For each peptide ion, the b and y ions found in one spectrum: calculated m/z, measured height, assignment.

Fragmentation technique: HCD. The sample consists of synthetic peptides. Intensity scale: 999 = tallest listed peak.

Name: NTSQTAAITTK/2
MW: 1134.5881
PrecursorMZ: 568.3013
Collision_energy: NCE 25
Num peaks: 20
147.11 42 y1
216.10 920 b2
248.16 65 y2
303.13 53 b3
349.21 270 y3
417.24 48 y8^2
431.19 32 b4
460.76 71 y9^2
462.29 100 y4
511.28 99 y10^2
532.24 207 b5
533.33 163 y5
603.27 18 b6
604.37 252 y6
674.31 27 b7
705.41 488 y7
787.39 20 b8
833.47 332 y8
920.50 999 y9
1021.55 23 y10

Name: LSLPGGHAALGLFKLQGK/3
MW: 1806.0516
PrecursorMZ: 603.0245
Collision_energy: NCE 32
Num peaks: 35
147.11 24 y1
201.12 137 b2
204.13 43 y2
287.19 3 y5^2
332.19 41 y3
360.72 18 y6^2
417.27 7 y7^2
445.28 59 y4
445.78 17 y8^2
502.32 14 y9^2
525.30 10 b6
537.84 8 y10^2
544.32 2 b12^2
573.37 54 y5
641.89 40 y12^2
662.36 11 b7
670.40 39 y13^2
698.91 104 y14^2
720.44 60 y6
733.40 2 b8
738.44 68 b15^2
747.43 999 y15^2
803.98 81 y16^2
833.52 16 y7
847.49 98 y17^2
890.55 86 y8
974.54 6 b11
1003.63 46 y9
1074.67 52 y10
1087.63 2 b12
1145.70 46 y11
1339.78 2 y13
1362.79 2 b14
1396.81 4 y14
1493.86 3 y15

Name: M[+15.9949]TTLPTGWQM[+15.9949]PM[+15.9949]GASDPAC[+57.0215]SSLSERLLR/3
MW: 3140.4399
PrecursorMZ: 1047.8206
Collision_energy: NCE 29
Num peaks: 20
175.12 118 y1
249.09 999 b2
350.14 375 b3
387.24 26 y6^2
401.29 25 y3
463.22 102 b4
530.81 52 y9^2
557.39 32 y4
610.82 28 y10^2
694.87 628 y12^2
752.38 38 y13^2
795.90 59 y14^2
859.93 55 y16^2
981.97 281 y18^2
1055.49 93 y19^2
1119.52 58 y20^2
1241.07 45 y22^2
1340.12 379 y24^2
1388.73 456 y12
1396.66 39 y25^2

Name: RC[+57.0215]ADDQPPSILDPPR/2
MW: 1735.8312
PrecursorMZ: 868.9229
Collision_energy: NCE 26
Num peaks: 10
175.12 32 y1
369.22 999 y3
503.20 43 b4
618.23 145 b5
746.29 17 b6
991.56 9 y9
1119.62 66 y10
1140.51 5 b10
1234.64 13 y11
1368.62 610 b12

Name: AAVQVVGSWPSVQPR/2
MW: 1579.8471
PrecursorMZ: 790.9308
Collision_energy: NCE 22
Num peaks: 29
143.08 11 b2
175.12 7 y1
242.15 94 b3
272.17 298 y2
370.21 233 b4
400.23 370 y3
469.28 566 b5
499.30 21 y4
556.80 8 y10^2
568.35 431 b6
586.33 47 y5
606.33 13 y11^2
625.37 136 b7
670.36 161 y12^2
683.38 999 y6
712.40 149 b8
719.89 54 y13^2
755.41 4 y14^2
869.46 262 y7
898.48 251 b9
956.49 185 y8
995.53 29 b10
1013.52 694 y9
1082.56 7 b11
1112.58 482 y10
1181.63 48 b12
1211.65 132 y11
1309.69 56 b13
1339.71 27 y12